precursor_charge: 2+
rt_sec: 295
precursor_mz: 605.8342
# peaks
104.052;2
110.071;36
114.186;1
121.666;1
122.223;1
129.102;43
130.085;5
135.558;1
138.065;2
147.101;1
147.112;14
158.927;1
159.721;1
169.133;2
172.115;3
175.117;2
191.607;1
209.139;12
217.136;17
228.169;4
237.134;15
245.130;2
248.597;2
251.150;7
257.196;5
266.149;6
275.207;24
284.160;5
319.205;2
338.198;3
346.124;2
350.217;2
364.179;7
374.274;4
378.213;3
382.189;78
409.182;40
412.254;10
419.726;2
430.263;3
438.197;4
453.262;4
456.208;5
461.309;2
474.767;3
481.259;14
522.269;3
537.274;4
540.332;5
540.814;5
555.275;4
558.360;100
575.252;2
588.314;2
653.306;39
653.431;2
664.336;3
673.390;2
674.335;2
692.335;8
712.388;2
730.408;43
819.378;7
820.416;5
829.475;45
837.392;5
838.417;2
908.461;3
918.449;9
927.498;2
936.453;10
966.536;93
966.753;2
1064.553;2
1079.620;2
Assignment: MLHVGDPSVKK
Conf.: secure
Other contenders: none
Chemical formula: C53H91N15O15S; Error: -0.1 ppm; Residues the ladder does not order: none
Interpreted peaks: 558.360 = y5+, 966.536 = y9+, 382.189 = b3+, 829.475 = y8+, 730.408 = y7+, 129.102 = y1-H2O+, 409.182 = int. HVGD, 653.306 = b6+, 110.071 = imm. H, 275.207 = y2+, 217.136 = a2+, 237.134 = int. HV, 147.112 = y1+, 481.259 = b4+, 209.139 = int. HV-CO, 412.254 = int. PSVK, 936.453 = b9+, 918.449 = b9-H2O+, 364.179 = b3-H2O+, 251.150 = int. LH, 819.378 = b8-H2O+, 266.149 = int. PSV-H2O, 130.085 = y1-NH3+, 257.196 = y2-H2O+, 837.392 = b8+, 284.160 = int. PSV, 374.274 = y3+, 228.169 = int. VK, 453.262 = a4+, 474.767 = y9-H2O++, 908.461 = a9+, 1079.620 = y10+, 350.217 = int. LHV, 104.052 = imm. M, 673.390 = y6+, 1064.553 = b10+, 245.130 = b2+, 461.309 = y4+

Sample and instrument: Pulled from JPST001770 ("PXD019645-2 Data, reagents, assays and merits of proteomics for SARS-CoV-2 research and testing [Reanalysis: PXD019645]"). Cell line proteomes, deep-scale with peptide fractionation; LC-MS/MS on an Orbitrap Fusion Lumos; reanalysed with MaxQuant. For digestion, trypsin was used. The measurements were made on Orbitrap Fusion Lumos.